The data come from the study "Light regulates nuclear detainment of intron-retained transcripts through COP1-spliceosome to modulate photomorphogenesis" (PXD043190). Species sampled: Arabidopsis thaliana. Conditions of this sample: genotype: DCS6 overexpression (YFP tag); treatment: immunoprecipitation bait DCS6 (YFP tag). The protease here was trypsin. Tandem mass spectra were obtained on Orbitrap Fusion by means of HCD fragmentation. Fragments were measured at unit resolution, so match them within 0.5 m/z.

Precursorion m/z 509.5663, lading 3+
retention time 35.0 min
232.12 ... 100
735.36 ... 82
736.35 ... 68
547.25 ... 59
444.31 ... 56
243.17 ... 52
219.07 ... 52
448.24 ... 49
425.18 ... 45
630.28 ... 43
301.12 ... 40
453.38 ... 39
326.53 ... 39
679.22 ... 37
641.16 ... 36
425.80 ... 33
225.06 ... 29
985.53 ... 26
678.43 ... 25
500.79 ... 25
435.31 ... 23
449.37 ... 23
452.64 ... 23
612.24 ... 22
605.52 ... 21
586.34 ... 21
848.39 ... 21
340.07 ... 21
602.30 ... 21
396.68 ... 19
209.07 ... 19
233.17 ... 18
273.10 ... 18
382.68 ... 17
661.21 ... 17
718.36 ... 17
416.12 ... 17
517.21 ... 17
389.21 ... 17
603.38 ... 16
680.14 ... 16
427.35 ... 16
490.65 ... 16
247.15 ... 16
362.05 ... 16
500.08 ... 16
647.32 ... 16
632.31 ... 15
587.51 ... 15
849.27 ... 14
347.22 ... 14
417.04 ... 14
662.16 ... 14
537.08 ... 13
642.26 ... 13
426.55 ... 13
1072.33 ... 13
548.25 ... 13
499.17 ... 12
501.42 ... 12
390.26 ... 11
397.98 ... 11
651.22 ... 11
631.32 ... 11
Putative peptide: DMAHSHLGMVTDGR, secure
Share of listed intensity explained: 42%; Bonds covered: 11 of 13; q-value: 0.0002; Observed mass: 1525.677 Da
Annotation: a2 at 219.07 | y2 at 232.12 | b2 at 247.15 | y3 at 347.22 | b7++ at 396.68 | b8++ or y8++ at 425.18 | y4 at 448.24 | b9++ at 490.65 | y10++ at 537.08 | y5 at 547.25 | y5 M+1 at 548.25 | y11++ at 605.52 | y12++ at 641.16 | y6 at 678.43 | b6 at 679.22 | b6 M+1 at 680.14 | y7-NH3 at 718.36 | y7 at 735.36 | y8 at 848.39 | y8 M+1 at 849.27 | y9 at 985.53